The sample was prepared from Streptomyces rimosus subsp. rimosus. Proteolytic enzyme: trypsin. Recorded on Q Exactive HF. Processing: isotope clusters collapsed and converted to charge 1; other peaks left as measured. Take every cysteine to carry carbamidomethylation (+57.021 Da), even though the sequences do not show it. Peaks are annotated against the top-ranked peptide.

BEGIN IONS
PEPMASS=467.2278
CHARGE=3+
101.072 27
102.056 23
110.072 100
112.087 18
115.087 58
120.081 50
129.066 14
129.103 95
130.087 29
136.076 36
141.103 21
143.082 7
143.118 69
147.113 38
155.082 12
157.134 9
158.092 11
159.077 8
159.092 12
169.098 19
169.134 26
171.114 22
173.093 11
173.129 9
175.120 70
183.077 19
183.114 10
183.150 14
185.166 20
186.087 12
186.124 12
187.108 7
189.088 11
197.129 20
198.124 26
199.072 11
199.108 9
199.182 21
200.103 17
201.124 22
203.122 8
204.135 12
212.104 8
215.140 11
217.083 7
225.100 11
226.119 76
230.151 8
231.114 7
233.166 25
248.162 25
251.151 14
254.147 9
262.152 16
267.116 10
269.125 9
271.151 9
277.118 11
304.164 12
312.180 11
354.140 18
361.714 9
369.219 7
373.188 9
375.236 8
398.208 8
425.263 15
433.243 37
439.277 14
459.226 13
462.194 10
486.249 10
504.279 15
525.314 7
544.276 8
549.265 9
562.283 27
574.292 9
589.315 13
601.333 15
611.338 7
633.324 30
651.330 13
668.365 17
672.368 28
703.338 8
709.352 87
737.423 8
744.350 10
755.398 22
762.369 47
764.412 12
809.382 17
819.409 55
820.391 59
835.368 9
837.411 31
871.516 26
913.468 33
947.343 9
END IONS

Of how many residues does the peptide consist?
It has 13 residues.

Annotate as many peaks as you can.
175.120: y1
312.180: y2
425.263: y3
611.338: y4
668.365: y5
755.398: y6
913.468: y8
200.103: b2
158.092: y1-NH3
183.077: b2-NH3
101.072: Q immonium
110.072: H immonium
112.087: R-NH3 immonium
159.092: W immonium

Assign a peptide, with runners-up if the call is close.
AQDTAGTSGWLHR
Estimated probability: 99%
Other candidates: none found

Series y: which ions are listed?
y1, y2, y3, y4, y5, y6 and y8.

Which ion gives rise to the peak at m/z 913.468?
The m/z 913.468 peak is y8, meaning the last 8 residues (GTSGWLHR), charge 1+.

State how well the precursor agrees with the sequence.
The m/z should be 467.2286 in theory, so the error is -1.8 ppm.